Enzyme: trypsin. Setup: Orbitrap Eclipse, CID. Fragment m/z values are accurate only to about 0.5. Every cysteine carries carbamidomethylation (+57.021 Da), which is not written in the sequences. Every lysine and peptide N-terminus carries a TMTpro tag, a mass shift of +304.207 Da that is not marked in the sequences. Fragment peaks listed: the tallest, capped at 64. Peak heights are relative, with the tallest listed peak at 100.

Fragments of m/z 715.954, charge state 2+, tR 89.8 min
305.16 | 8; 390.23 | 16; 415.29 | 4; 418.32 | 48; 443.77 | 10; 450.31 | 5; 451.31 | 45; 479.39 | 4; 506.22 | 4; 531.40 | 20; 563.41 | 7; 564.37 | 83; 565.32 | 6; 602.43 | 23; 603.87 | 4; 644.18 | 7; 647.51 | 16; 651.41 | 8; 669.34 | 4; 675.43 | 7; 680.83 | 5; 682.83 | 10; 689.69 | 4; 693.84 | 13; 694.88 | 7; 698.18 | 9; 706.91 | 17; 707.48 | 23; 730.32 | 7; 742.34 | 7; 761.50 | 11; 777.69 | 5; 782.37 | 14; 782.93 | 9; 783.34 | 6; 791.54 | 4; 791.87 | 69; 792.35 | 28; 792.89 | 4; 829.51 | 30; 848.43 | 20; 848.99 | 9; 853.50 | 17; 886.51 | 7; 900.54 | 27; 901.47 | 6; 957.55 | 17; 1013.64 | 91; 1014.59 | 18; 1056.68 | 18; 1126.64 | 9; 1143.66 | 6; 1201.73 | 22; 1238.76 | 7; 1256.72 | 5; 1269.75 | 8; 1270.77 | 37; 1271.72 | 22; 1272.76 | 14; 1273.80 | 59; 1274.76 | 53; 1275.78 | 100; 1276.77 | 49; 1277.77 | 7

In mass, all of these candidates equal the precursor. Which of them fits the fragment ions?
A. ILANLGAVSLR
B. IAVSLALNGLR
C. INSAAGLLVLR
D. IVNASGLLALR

Final answer: A, ILANLGAVSLR.

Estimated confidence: very high, 99%
Fragment assignments: 829.51 is y8, 415.29 is y8(2+), 900.54 is y9, 1013.64 is y10, 418.32 is b1, 531.40 is b2, 886.51 is b6, 957.55 is b7, 1056.68 is b8, 1143.66 is b9, 1256.72 is b10, 1126.64 is b9-NH3, 1238.76 is b10-H2O, 390.23 is a1, 602.43 is b3 or y6, 706.91 is precursor-H2O(2+), 901.47 is y9 M+1, 1014.59 is y10 M+1